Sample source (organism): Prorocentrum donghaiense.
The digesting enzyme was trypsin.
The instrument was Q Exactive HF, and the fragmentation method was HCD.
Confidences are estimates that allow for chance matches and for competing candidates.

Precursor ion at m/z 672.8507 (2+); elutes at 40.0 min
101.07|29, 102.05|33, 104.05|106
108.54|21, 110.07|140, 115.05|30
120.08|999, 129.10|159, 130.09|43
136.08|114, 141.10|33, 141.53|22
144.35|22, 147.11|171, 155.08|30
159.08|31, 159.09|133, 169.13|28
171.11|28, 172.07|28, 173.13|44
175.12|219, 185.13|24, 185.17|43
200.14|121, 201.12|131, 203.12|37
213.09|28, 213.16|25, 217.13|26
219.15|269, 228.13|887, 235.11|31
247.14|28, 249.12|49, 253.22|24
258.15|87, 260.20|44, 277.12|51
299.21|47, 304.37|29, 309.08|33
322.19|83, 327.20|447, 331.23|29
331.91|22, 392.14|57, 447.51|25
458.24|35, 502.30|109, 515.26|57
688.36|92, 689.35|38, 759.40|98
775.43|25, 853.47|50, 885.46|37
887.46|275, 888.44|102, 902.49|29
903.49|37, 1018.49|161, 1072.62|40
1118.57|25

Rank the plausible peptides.
[+43.0058]-AIVMGAAADGNALK 90%

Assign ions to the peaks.
147.11 is y1, 260.20 is y2, 331.23 is y3, 502.30 is y5, 688.36 is y7, 759.40 is y8, 887.46 is y10, 1018.49 is y11, 115.05 is b1, 228.13 is b2, 327.20 is b3, 458.24 is b4, 515.26 is b5, 129.10 is y1-H2O, 130.09 is y1-NH3, 200.14 is a2, 299.21 is a3, 172.07 is int(GN), 185.13 is int(AL), 185.17 is int(IV-CO), 213.16 is int(IV), 104.05 is immonium M

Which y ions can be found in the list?
y1, y2, y3, y5, y7, y8, y10 and y11.